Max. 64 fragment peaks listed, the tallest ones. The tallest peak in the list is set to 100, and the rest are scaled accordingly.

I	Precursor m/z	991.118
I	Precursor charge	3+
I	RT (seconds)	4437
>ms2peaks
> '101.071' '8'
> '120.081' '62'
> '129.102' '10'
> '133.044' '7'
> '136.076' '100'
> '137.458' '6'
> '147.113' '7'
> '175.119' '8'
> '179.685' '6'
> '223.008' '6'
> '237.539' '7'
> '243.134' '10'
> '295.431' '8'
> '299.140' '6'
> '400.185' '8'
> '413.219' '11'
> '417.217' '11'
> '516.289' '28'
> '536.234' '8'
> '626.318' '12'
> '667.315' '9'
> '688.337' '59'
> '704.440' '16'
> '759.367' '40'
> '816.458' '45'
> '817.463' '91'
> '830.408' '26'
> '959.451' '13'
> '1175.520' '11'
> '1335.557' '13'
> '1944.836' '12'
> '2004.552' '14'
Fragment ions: {"175.119": "y1 +R", "417.217": "y3 +NQ", "516.289": "y4 +V", "688.337": "y6 +GD", "759.367": "y7 +A", "830.408": "y8 +A", "959.451": "y9 +E", "1175.520": "y11 +SE", "1335.557": "y12 +C[Carbamidomethyl]", "243.134": "b2 +LE", "536.234": "y10-NH3 2+", "101.071": "imm. Q", "133.044": "imm. C(cam)", "136.076": "imm. Y"}
Peptide matches:
  LEGINM[Oxidation]SEVEYIIEC[Carbamidomethyl]SEEAAGDVNQR (90%)
Matched intensity: 50% | Bonds covered: 10 of 25 | From protein: Glycine reductase complex protein GrdC (grdC, S6A7X5) | Neutral mass: 2970.332 Da

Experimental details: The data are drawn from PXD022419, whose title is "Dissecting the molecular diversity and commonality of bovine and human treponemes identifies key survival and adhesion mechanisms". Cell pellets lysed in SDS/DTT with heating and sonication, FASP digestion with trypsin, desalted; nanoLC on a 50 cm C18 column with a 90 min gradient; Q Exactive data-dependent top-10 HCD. The digest was prepared with trypsin. MS instrument: Q Exactive.